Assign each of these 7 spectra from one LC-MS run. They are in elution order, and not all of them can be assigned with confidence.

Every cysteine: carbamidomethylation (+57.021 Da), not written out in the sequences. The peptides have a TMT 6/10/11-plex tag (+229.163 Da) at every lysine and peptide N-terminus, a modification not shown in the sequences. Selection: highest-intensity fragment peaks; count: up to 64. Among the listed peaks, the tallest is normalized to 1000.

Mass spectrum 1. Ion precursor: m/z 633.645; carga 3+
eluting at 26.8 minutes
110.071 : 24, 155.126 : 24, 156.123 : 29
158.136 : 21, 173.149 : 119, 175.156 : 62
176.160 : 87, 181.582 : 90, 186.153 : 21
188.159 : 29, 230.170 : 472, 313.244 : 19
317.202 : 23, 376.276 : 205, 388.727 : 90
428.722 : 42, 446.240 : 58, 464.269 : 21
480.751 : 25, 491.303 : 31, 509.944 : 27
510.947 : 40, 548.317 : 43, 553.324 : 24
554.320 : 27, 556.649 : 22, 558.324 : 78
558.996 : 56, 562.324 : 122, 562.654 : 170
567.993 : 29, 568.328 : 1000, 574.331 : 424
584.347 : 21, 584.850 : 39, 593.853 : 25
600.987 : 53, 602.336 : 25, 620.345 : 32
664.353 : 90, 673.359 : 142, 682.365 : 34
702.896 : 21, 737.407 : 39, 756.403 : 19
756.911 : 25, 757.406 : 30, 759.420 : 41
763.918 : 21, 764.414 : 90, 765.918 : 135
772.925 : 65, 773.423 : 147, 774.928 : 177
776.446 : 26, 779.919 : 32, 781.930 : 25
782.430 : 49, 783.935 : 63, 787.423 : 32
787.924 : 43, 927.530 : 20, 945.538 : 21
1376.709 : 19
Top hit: S(+79.97)SKS(+79.97)DREDK (40%) / SS(+79.97)KS(+79.97)DREDK (40%) / S(+79.97)S(+79.97)KSDREDK (10%)
Positional isomers that this scan does not fully resolve.
Labelled peaks (best match):
110.071 : 24 ?, 155.126 : 24 ?, 156.123 : 29 ?
158.136 : 21 ?, 173.149 : 119 ?, 175.156 : 62 ?
176.160 : 87 ?, 181.582 : 90 ?, 186.153 : 21 ?
188.159 : 29 ?, 230.170 : 472 intact tag, 313.244 : 19 ?
317.202 : 23 ?, 376.276 : 205 y1, 388.727 : 90 y4^2
428.722 : 42 ?, 446.240 : 58 y5^2, 464.269 : 21 ?
480.751 : 25 y6-98^2, 491.303 : 31 y2, 509.944 : 27 ?
510.947 : 40 ?, 548.317 : 43 ?, 553.324 : 24 ?
554.320 : 27 ?, 556.649 : 22 ?, 558.324 : 78 ?
558.996 : 56 ?, 562.324 : 122 ?, 562.654 : 170 ?
567.993 : 29 ?, 568.328 : 1000 ?, 574.331 : 424 ?
584.347 : 21 ?, 584.850 : 39 ?, 593.853 : 25 ?
600.987 : 53 precursor-98^3, 602.336 : 25 y3-18, 620.345 : 32 y3
664.353 : 90 ?, 673.359 : 142 ?, 682.365 : 34 ?
702.896 : 21 y8-98^2, 737.407 : 39 ?, 756.403 : 19 ?
756.911 : 25 ?, 757.406 : 30 ?, 759.420 : 41 y4-17
763.918 : 21 ?, 764.414 : 90 ?, 765.918 : 135 ?
772.925 : 65 ?, 773.423 : 147 ?, 774.928 : 177 ?
776.446 : 26 y4, 779.919 : 32 ?, 781.930 : 25 ?
782.430 : 49 ?, 783.935 : 63 ?, 787.423 : 32 ?
787.924 : 43 ?, 927.530 : 20 ?, 945.538 : 21 ?
1376.709 : 19 ?

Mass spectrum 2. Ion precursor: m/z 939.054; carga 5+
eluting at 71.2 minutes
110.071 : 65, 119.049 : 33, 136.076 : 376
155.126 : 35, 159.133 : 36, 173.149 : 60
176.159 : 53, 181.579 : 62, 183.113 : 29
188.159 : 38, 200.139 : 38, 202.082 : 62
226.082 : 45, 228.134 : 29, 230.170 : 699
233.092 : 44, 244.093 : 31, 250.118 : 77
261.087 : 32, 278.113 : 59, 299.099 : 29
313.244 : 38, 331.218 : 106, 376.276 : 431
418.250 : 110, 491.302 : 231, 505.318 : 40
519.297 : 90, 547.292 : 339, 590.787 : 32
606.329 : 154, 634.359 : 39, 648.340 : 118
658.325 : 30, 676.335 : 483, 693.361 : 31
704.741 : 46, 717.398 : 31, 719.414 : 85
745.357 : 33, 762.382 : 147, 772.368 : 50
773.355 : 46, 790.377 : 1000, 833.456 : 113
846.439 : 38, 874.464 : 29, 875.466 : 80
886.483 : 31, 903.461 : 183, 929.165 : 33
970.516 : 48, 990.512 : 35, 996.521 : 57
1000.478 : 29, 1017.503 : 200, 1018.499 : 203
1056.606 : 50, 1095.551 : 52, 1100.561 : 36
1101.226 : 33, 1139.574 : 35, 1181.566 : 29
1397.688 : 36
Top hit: TSEENINYNSNNSNENS(+79.97)VQDKKSVEEHNIDDK (25%) / TSEENINYNSNNS(+79.97)NENSVQDKKSVEEHNIDDK (25%) / TSEENINYNS(+79.97)NNSNENSVQDKKSVEEHNIDDK (25%) / TSEENINYNSNNSNENSVQDKKS(+79.97)VEEHNIDDK (10%)
Positional isomers that this scan does not fully resolve.
Labelled peaks (best match):
110.071 : 65 immonium H, 119.049 : 33 ?, 136.076 : 376 immonium Y
155.126 : 35 ?, 159.133 : 36 ?, 173.149 : 60 ?
176.159 : 53 ?, 181.579 : 62 ?, 183.113 : 29 ?
188.159 : 38 ?, 200.139 : 38 int. NI-28, 202.082 : 62 int. NS
226.082 : 45 int. EN-18, 228.134 : 29 int. NI, 230.170 : 699 intact tag
233.092 : 44 ?, 244.093 : 31 int. EN, 250.118 : 77 int. NY-28
261.087 : 32 ?, 278.113 : 59 int. NY, 299.099 : 29 ?
313.244 : 38 ?, 331.218 : 106 b1, 376.276 : 431 y1
418.250 : 110 b2, 491.302 : 231 y2, 505.318 : 40 ?
519.297 : 90 a3, 547.292 : 339 b3, 590.787 : 32 ?
606.329 : 154 y3, 634.359 : 39 ?, 648.340 : 118 a4
658.325 : 30 b4-18, 676.335 : 483 b4, 693.361 : 31 ?
704.741 : 46 ?, 717.398 : 31 ?, 719.414 : 85 y4
745.357 : 33 ?, 762.382 : 147 a5, 772.368 : 50 b5-18
773.355 : 46 b5-17, 790.377 : 1000 b5, 833.456 : 113 y5
846.439 : 38 ?, 874.464 : 29 ?, 875.466 : 80 a6
886.483 : 31 y11^2, 903.461 : 183 b6, 929.165 : 33 ?
970.516 : 48 y6, 990.512 : 35 ?, 996.521 : 57 ?
1000.478 : 29 b7-17, 1017.503 : 200 b7, 1018.499 : 203 b7+i
1056.606 : 50 y12-17^2, 1095.551 : 52 ?, 1100.561 : 36 ?
1101.226 : 33 ?, 1139.574 : 35 ?, 1181.566 : 29 ?
1397.688 : 36 ?

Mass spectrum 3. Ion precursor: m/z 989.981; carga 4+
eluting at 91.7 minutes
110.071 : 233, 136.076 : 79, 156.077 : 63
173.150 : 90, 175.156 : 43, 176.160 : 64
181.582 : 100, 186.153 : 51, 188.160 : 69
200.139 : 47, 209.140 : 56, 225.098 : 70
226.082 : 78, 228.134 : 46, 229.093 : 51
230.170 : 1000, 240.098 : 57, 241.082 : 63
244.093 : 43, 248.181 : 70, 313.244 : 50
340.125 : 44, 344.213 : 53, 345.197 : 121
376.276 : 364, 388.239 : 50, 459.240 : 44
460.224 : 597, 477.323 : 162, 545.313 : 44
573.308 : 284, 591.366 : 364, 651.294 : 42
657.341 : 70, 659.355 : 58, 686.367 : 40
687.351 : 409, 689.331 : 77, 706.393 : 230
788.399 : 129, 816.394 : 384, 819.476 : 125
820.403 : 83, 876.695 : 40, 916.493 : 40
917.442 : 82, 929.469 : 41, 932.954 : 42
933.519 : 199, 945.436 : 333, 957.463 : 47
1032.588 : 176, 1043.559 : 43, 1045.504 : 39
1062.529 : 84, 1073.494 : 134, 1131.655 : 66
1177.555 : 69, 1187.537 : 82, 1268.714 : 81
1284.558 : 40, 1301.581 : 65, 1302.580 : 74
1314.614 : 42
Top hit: DDINEEQNNIDEIYKS(+79.97)DDHVVNLDNTK (85%) / DDINEEQNNIDEIY(+79.97)KSDDHVVNLDNTK (10%)
Positional isomers that this scan does not fully resolve.
Labelled peaks (best match):
110.071 : 233 immonium H, 136.076 : 79 immonium Y, 156.077 : 63 ?
173.150 : 90 ?, 175.156 : 43 ?, 176.160 : 64 ?
181.582 : 100 ?, 186.153 : 51 ?, 188.160 : 69 ?
200.139 : 47 int. IN-28, 209.140 : 56 ?, 225.098 : 70 ?
226.082 : 78 int. NE-18, 228.134 : 46 int. IN, 229.093 : 51 int. NN
230.170 : 1000 intact tag, 240.098 : 57 ?, 241.082 : 63 ?
244.093 : 43 int. NE, 248.181 : 70 ?, 313.244 : 50 ?
340.125 : 44 ?, 344.213 : 53 ?, 345.197 : 121 b1
376.276 : 364 y1, 388.239 : 50 ?, 459.240 : 44 ?
460.224 : 597 b2, 477.323 : 162 y2, 545.313 : 44 a3
573.308 : 284 b3, 591.366 : 364 y3, 651.294 : 42 ?
657.341 : 70 ?, 659.355 : 58 a4, 686.367 : 40 ?
687.351 : 409 b4, 689.331 : 77 ?, 706.393 : 230 y4
788.399 : 129 a5, 816.394 : 384 b5, 819.476 : 125 y5
820.403 : 83 ?, 876.695 : 40 ?, 916.493 : 40 y6-17
917.442 : 82 a6, 929.469 : 41 ?, 932.954 : 42 ?
933.519 : 199 y6, 945.436 : 333 b6, 957.463 : 47 ?
1032.588 : 176 y7, 1043.559 : 43 ?, 1045.504 : 39 a7
1062.529 : 84 ?, 1073.494 : 134 b7, 1131.655 : 66 y8
1177.555 : 69 ?, 1187.537 : 82 b8, 1268.714 : 81 y9
1284.558 : 40 b9-17, 1301.581 : 65 b9, 1302.580 : 74 b9+i
1314.614 : 42 ?

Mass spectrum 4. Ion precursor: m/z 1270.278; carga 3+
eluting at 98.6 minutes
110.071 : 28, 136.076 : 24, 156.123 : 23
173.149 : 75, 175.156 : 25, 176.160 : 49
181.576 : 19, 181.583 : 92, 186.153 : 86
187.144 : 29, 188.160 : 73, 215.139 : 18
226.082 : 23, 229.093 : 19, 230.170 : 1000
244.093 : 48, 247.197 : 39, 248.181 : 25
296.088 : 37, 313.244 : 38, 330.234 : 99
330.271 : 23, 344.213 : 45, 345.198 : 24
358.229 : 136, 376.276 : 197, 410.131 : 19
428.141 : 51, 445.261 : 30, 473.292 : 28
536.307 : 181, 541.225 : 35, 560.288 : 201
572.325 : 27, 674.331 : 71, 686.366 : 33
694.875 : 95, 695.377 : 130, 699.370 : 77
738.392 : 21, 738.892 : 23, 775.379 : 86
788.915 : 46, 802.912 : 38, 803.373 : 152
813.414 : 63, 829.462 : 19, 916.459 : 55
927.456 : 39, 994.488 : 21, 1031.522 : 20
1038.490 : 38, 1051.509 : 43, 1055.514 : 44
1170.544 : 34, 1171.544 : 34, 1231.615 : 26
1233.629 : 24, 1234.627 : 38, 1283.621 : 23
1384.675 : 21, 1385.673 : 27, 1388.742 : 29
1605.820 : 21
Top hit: QSDNEIKDSEPSS(+79.97)ENLLTLDQNNYCK (55%) / QSDNEIKDSEPS(+79.97)SENLLTLDQNNYCK (40%)
Positional isomers that this scan does not fully resolve.
Labelled peaks (best match):
110.071 : 28 ?, 136.076 : 24 immonium Y, 156.123 : 23 ?
173.149 : 75 ?, 175.156 : 25 ?, 176.160 : 49 ?
181.576 : 19 ?, 181.583 : 92 ?, 186.153 : 86 ?
187.144 : 29 ?, 188.160 : 73 ?, 215.139 : 18 ?
226.082 : 23 ?, 229.093 : 19 ?, 230.170 : 1000 intact tag
244.093 : 48 ?, 247.197 : 39 ?, 248.181 : 25 ?
296.088 : 37 ?, 313.244 : 38 ?, 330.234 : 99 a1
330.271 : 23 ?, 344.213 : 45 ?, 345.198 : 24 ?
358.229 : 136 b1, 376.276 : 197 y1, 410.131 : 19 ?
428.141 : 51 ?, 445.261 : 30 b2, 473.292 : 28 ?
536.307 : 181 y2, 541.225 : 35 ?, 560.288 : 201 b3
572.325 : 27 ?, 674.331 : 71 b4, 686.366 : 33 b8-17^2
694.875 : 95 b8^2, 695.377 : 130 b8^2+i, 699.370 : 77 y3
738.392 : 21 b9^2, 738.892 : 23 b9^2+i, 775.379 : 86 a5
788.915 : 46 ?, 802.912 : 38 b10^2, 803.373 : 152 b5
813.414 : 63 y4, 829.462 : 19 ?, 916.459 : 55 b6
927.456 : 39 y5, 994.488 : 21 ?, 1031.522 : 20 ?
1038.490 : 38 y6-17, 1051.509 : 43 ?, 1055.514 : 44 y6
1170.544 : 34 y7, 1171.544 : 34 y7+i, 1231.615 : 26 ?
1233.629 : 24 ?, 1234.627 : 38 ?, 1283.621 : 23 y8
1384.675 : 21 y9, 1385.673 : 27 y9+i, 1388.742 : 29 b8
1605.820 : 21 ?

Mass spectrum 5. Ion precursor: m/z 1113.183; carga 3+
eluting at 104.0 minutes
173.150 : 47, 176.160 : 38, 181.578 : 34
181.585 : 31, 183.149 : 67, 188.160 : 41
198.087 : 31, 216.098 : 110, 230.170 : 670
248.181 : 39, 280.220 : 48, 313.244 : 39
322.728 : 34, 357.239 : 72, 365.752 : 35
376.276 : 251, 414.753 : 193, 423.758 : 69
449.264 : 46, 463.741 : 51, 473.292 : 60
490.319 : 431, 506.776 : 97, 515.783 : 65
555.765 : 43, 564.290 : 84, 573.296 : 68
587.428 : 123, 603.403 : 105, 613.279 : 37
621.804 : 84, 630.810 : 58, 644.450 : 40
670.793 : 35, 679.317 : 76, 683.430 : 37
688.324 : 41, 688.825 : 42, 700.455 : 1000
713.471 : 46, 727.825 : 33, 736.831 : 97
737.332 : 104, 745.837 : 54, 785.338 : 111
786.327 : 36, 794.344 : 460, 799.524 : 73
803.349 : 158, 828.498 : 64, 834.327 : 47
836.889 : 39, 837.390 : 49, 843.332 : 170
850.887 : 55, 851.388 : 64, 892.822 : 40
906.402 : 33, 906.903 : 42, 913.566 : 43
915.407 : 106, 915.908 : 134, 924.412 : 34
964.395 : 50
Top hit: KGS(+79.97)DSDDDDDDIEIANT(+79.97)NVPINK (98%)
Labelled peaks:
173.150 : 47 ?, 176.160 : 38 ?, 181.578 : 34 ?
181.585 : 31 ?, 183.149 : 67 ?, 188.160 : 41 ?
198.087 : 31 ?, 216.098 : 110 ?, 230.170 : 670 intact tag
248.181 : 39 ?, 280.220 : 48 ?, 313.244 : 39 ?
322.728 : 34 b2^2, 357.239 : 72 b3-98^2, 365.752 : 35 ?
376.276 : 251 y1, 414.753 : 193 b4-98^2, 423.758 : 69 ?
449.264 : 46 ?, 463.741 : 51 b4^2, 473.292 : 60 y2-17
490.319 : 431 y2, 506.776 : 97 ?, 515.783 : 65 b6-98^2
555.765 : 43 b6-18^2, 564.290 : 84 ?, 573.296 : 68 b7-98^2
587.428 : 123 b1, 603.403 : 105 y3, 613.279 : 37 b7-18^2
621.804 : 84 ?, 630.810 : 58 b8-98^2, 644.450 : 40 b2
670.793 : 35 b8-18^2, 679.317 : 76 ?, 683.430 : 37 y4-17
688.324 : 41 b9-98^2, 688.825 : 42 b9-98^2+i, 700.455 : 1000 y4
713.471 : 46 b3-98, 727.825 : 33 ?, 736.831 : 97 ?
737.332 : 104 ?, 745.837 : 54 b10-98^2, 785.338 : 111 ?
786.327 : 36 ?, 794.344 : 460 ?, 799.524 : 73 y5
803.349 : 158 b11-98^2, 828.498 : 64 b4-98, 834.327 : 47 ?
836.889 : 39 ?, 837.390 : 49 ?, 843.332 : 170 b11-18^2
850.887 : 55 ?, 851.388 : 64 ?, 892.822 : 40 ?
906.402 : 33 ?, 906.903 : 42 ?, 913.566 : 43 y6
915.407 : 106 ?, 915.908 : 134 ?, 924.412 : 34 b13-98^2
964.395 : 50 b13-18^2

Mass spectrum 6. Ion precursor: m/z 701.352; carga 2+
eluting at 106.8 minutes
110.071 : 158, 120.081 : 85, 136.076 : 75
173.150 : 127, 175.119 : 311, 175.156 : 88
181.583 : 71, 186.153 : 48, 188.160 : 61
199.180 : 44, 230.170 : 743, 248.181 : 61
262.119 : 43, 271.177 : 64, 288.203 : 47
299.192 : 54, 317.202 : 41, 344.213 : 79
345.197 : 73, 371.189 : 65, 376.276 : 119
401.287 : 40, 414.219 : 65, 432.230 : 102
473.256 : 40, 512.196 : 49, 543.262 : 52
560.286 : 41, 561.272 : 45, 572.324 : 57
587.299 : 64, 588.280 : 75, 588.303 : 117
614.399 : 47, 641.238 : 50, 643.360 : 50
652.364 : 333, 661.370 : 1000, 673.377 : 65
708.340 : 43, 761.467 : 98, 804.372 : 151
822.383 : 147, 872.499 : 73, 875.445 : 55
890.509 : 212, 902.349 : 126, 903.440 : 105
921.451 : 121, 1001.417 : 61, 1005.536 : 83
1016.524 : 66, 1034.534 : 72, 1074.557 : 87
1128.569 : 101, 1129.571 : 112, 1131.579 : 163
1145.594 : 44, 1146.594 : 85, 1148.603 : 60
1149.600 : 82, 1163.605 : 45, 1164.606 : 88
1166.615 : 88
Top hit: S(+79.97)DEFNVLIR (99%)
Labelled peaks:
110.071 : 158 ?, 120.081 : 85 immonium F, 136.076 : 75 ?
173.150 : 127 ?, 175.119 : 311 y1, 175.156 : 88 ?
181.583 : 71 ?, 186.153 : 48 ?, 188.160 : 61 ?
199.180 : 44 ?, 230.170 : 743 intact tag, 248.181 : 61 ?
262.119 : 43 ?, 271.177 : 64 y2-17, 288.203 : 47 y2
299.192 : 54 y5-17^2, 317.202 : 41 ?, 344.213 : 79 ?
345.197 : 73 ?, 371.189 : 65 ?, 376.276 : 119 ?
401.287 : 40 y3, 414.219 : 65 b2-98, 432.230 : 102 ?
473.256 : 40 ?, 512.196 : 49 b2, 543.262 : 52 b3-98
560.286 : 41 ?, 561.272 : 45 ?, 572.324 : 57 ?
587.299 : 64 ?, 588.280 : 75 ?, 588.303 : 117 ?
614.399 : 47 y5, 641.238 : 50 b3, 643.360 : 50 ?
652.364 : 333 precursor-98^2, 661.370 : 1000 ?, 673.377 : 65 ?
708.340 : 43 ?, 761.467 : 98 y6, 804.372 : 151 b5-98
822.383 : 147 ?, 872.499 : 73 y7-18, 875.445 : 55 ?
890.509 : 212 y7, 902.349 : 126 b5, 903.440 : 105 b6-98
921.451 : 121 ?, 1001.417 : 61 b6, 1005.536 : 83 y8
1016.524 : 66 b7-98, 1034.534 : 72 ?, 1074.557 : 87 ?
1128.569 : 101 ?, 1129.571 : 112 ?, 1131.579 : 163 ?
1145.594 : 44 ?, 1146.594 : 85 ?, 1148.603 : 60 ?
1149.600 : 82 ?, 1163.605 : 45 ?, 1164.606 : 88 ?
1166.615 : 88 ?

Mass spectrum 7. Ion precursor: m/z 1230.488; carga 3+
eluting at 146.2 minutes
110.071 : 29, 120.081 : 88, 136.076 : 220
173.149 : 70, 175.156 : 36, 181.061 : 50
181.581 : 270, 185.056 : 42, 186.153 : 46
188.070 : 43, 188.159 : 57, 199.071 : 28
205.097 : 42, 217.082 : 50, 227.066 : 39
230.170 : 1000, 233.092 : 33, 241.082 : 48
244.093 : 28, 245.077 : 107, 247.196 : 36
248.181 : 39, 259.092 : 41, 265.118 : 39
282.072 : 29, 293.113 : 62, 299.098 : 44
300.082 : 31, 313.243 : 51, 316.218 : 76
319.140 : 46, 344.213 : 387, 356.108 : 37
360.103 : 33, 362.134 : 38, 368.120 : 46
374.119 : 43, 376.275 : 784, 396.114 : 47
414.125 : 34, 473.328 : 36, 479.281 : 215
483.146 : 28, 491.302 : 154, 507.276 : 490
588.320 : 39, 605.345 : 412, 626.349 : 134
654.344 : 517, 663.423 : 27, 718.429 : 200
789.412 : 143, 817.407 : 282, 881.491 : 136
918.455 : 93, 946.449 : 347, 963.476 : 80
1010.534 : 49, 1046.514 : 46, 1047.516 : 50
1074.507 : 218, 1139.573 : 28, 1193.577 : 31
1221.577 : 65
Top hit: NYFYEQFDS(+79.97)DNS(+79.97)YEDEDEEYINDK (55%) / NYFYEQFDS(+79.97)DNSY(+79.97)EDEDEEYINDK (25%) / NYFYEQFDSDNS(+79.97)Y(+79.97)EDEDEEYINDK (15%)
Positional isomers that this scan does not fully resolve.
Labelled peaks (best match):
110.071 : 29 ?, 120.081 : 88 immonium F, 136.076 : 220 immonium Y
173.149 : 70 ?, 175.156 : 36 ?, 181.061 : 50 ?
181.581 : 270 ?, 185.056 : 42 ?, 186.153 : 46 ?
188.070 : 43 ?, 188.159 : 57 ?, 199.071 : 28 ?
205.097 : 42 ?, 217.082 : 50 int. ED-28, 227.066 : 39 int. ED-18
230.170 : 1000 intact tag, 233.092 : 33 ?, 241.082 : 48 int. EE-18
244.093 : 28 ?, 245.077 : 107 int. ED, 247.196 : 36 ?
248.181 : 39 ?, 259.092 : 41 int. EE, 265.118 : 39 int. YE-28
282.072 : 29 ?, 293.113 : 62 int. YE, 299.098 : 44 ?
300.082 : 31 ?, 313.243 : 51 ?, 316.218 : 76 a1
319.140 : 46 ?, 344.213 : 387 b1, 356.108 : 37 int. EDE-18
360.103 : 33 int. DED, 362.134 : 38 ?, 368.120 : 46 ?
374.119 : 43 int. EDE, 376.275 : 784 y1, 396.114 : 47 ?
414.125 : 34 ?, 473.328 : 36 ?, 479.281 : 215 a2
483.146 : 28 ?, 491.302 : 154 y2, 507.276 : 490 b2
588.320 : 39 y3-17, 605.345 : 412 y3, 626.349 : 134 a3
654.344 : 517 b3, 663.423 : 27 ?, 718.429 : 200 y4
789.412 : 143 a4, 817.407 : 282 b4, 881.491 : 136 y5
918.455 : 93 a5, 946.449 : 347 b5, 963.476 : 80 ?
1010.534 : 49 y6, 1046.514 : 46 a6, 1047.516 : 50 a6+i
1074.507 : 218 b6, 1139.573 : 28 y7, 1193.577 : 31 a7
1221.577 : 65 b7

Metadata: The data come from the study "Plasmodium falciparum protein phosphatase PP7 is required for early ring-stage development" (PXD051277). The specimen is from Plasmodium falciparum 3D7. The sample: strain: 3D7 DiCre PP7-HA:loxP; material: schizonts (saponin-lysed parasite pellet); medium: RPMI 1640 with Albumax II in human erythrocytes; extract: SMOAC phosphopeptide enrichment, basic reversed-phase fractionation; tmt channels: vehicle (DMSO) vs rapamycin-induced PP7 disruption, 5 each; fraction: fraction 4. Digested with trypsin. Which instrument and fragmentation? Orbitrap Eclipse and HCD.